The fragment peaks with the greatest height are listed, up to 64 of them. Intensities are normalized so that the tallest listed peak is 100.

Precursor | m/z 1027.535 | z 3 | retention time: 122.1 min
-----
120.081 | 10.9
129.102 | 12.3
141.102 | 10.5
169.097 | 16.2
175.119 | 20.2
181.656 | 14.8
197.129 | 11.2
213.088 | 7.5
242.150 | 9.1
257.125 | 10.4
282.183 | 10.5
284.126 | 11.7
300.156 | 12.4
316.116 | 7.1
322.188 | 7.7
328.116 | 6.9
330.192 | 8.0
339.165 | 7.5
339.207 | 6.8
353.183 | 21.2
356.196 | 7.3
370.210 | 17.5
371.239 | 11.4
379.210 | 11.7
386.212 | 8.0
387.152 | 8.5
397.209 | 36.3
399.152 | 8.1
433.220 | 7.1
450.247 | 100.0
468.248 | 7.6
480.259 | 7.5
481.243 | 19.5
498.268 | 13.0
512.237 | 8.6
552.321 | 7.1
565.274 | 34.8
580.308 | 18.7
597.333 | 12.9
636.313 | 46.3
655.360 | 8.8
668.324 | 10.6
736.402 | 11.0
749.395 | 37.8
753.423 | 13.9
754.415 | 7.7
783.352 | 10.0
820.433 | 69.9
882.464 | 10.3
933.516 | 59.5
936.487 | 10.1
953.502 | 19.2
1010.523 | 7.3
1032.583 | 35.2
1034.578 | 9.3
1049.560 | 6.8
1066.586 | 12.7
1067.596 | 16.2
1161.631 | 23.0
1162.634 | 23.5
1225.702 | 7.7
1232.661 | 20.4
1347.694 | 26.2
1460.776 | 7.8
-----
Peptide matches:
- QLQQVGVEAIGVDDPALDAEVIAIADAGFR, probability 99%
Modified residues: none; Matched intensity: 85%; Bond coverage: 22 of 29; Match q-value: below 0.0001; Precursor neutral mass: 3079.583 Da; Order not fixed by the main ion series: Q1-L2, G6-V7, G11-A16
Ion assignments:
-----
120.081 | 10.9 = F immonium
129.102 | 12.3 = ?
141.102 | 10.5 = internal PA-28
169.097 | 16.2 = internal PA
175.119 | 20.2 = y1
181.656 | 14.8 = ?
197.129 | 11.2 = ?
213.088 | 7.5 = internal DP
242.150 | 9.1 = b2
257.125 | 10.4 = internal QQ
282.183 | 10.5 = internal PAL
284.126 | 11.7 = internal DPA
300.156 | 12.4 = internal VEA
316.116 | 7.1 = internal DAE
322.188 | 7.7 = y2
328.116 | 6.9 = internal DDP
330.192 | 8.0 = ?
339.165 | 7.5 = ?
339.207 | 6.8 = ?
353.183 | 21.2 = b3-17
356.196 | 7.3 = internal QQV
370.210 | 17.5 = b3
371.239 | 11.4 = ?
379.210 | 11.7 = y3
386.212 | 8.0 = ?
387.152 | 8.5 = internal GVDD
397.209 | 36.3 = internal DPAL
399.152 | 8.1 = internal DDPA
433.220 | 7.1 = y4-17
450.247 | 100.0 = y4
468.248 | 7.6 = internal PALDA
480.259 | 7.5 = b4-18
481.243 | 19.5 = b4-17
498.268 | 13.0 = b4
512.237 | 8.6 = ?
552.321 | 7.1 = ?
565.274 | 34.8 = y5
580.308 | 18.7 = b5-17
597.333 | 12.9 = b5
636.313 | 46.3 = y6
655.360 | 8.8 = ?
668.324 | 10.6 = ?
736.402 | 11.0 = b7-17
749.395 | 37.8 = y7
753.423 | 13.9 = b7
754.415 | 7.7 = ?
783.352 | 10.0 = ?
820.433 | 69.9 = y8
882.464 | 10.3 = b8
933.516 | 59.5 = y9
936.487 | 10.1 = b9-17
953.502 | 19.2 = b9
1010.523 | 7.3 = ?
1032.583 | 35.2 = y10
1034.578 | 9.3 = ?
1049.560 | 6.8 = b10-17
1066.586 | 12.7 = b10
1067.596 | 16.2 = b10 isotope
1161.631 | 23.0 = y11
1162.634 | 23.5 = y11 isotope
1225.702 | 7.7 = ?
1232.661 | 20.4 = y12
1347.694 | 26.2 = y13
1460.776 | 7.8 = y14
-----

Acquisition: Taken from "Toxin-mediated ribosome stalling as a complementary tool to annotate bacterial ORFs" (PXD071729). Species: Mycobacterium tuberculosis H37Rv. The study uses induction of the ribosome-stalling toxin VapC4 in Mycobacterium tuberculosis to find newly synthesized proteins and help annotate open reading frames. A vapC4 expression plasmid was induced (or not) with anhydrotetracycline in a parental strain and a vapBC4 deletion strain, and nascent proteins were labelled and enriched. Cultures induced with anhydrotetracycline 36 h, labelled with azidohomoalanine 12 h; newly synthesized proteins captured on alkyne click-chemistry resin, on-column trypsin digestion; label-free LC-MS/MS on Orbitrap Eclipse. Peptides were produced with trypsin as the protease. Which instrument? Orbitrap Eclipse.